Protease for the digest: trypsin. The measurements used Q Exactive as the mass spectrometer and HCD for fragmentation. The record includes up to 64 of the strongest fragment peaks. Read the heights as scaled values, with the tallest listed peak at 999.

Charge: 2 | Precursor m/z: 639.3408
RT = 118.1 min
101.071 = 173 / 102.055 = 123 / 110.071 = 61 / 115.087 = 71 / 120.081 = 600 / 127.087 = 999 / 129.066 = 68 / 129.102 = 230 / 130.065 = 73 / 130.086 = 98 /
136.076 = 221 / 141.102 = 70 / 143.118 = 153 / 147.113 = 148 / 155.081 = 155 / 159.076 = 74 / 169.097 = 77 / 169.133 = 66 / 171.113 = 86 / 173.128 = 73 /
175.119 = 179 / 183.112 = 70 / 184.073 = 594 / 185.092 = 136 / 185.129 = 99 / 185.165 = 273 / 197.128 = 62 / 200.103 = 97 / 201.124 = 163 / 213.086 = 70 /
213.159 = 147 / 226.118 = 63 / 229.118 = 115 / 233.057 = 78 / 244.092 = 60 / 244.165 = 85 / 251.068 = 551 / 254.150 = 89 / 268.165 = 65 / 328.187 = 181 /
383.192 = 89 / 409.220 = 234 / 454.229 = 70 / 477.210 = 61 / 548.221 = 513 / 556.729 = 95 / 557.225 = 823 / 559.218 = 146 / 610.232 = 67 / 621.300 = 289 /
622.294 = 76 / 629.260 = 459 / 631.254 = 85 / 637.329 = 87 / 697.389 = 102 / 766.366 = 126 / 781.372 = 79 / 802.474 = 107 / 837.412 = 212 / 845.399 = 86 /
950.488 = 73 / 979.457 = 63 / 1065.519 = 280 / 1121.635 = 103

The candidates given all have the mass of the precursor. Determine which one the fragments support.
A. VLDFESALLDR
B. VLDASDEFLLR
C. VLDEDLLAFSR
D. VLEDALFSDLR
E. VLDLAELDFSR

E, i.e. VLDLAELDFSR.

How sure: 99%
Peak identities: imm. E = 102.055, imm. F = 120.081, y1 = 175.119, a2 = 185.165, b2 = 213.159, b3 = 328.187, y3 = 409.220, y5 = 637.329, y6 = 766.366, y7 = 837.412, y8 = 950.488, y9 = 1065.519